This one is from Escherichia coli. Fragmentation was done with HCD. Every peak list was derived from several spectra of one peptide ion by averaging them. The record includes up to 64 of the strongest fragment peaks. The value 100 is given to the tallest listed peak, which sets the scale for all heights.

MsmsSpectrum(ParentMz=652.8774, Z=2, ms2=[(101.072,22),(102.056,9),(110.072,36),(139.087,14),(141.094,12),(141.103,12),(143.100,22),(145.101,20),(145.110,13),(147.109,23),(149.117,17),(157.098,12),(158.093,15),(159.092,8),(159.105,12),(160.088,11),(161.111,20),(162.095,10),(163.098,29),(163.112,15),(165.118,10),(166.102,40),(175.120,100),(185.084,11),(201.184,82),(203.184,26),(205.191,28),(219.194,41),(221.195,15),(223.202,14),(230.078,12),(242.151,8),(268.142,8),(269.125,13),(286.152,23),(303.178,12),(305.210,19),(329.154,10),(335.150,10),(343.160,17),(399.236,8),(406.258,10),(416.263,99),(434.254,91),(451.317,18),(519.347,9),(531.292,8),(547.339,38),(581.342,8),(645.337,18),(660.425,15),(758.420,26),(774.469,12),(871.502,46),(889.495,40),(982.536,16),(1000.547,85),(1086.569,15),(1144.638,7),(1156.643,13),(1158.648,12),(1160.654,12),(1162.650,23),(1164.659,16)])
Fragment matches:
175.12: y1
303.18: y2
416.26: y3
531.29: y4
645.34: y5
758.42: y6
871.50: y7
434.25: b1
547.34: b2
660.43: b3
774.47: b4
889.50: b5
158.09: y1-NH3
286.15: y2-NH3
399.24: y3-NH3
406.26: a1
519.35: a2
343.16: internal-LND
101.07: imm(Q)
102.06: imm(E)
305.21: whole tag
Peptide call: [+304.2054]-ELLNDLQR
Reliability: 99%
Bonds covered: 7 of 7
Residues whose order the peaks leave open: none